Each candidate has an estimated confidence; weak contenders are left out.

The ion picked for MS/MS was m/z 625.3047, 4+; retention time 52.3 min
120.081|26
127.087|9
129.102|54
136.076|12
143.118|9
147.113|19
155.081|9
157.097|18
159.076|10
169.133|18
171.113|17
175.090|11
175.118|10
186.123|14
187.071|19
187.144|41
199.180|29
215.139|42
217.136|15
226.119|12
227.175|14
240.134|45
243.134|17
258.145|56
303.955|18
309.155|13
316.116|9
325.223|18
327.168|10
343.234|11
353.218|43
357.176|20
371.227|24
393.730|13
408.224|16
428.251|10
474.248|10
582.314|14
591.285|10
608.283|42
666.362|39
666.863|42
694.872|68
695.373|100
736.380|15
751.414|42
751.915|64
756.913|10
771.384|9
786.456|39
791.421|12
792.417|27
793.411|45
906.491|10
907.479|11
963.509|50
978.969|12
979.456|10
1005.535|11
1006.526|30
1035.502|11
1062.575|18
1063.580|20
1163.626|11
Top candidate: LGEEAFFYHSNC[Carbamidomethyl]KEPGIAGLMK, probability 60%
Fragment matches:
m/z 129.102: y1-18
m/z 786.456: y8
m/z 120.081: imm(F)
m/z 147.113: y1
m/z 171.113: b2
m/z 393.730: y8^2
m/z 136.076: imm(Y)
m/z 1035.502: y18^2
m/z 771.384: y14^2
m/z 143.118: a2

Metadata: The specimen is from Homo sapiens. Sample details: strain: RD cell line; EV-A71 strain H; material: cells; medium: DMEM with 2% FBS; treatment: EV-A71 infection + vehicle (PBS); dose: MOI 0.01; time: 24 h. Proteolytic enzyme: trypsin. For these measurements the instrument was Q Exactive HF and fragmentation was done by HCD.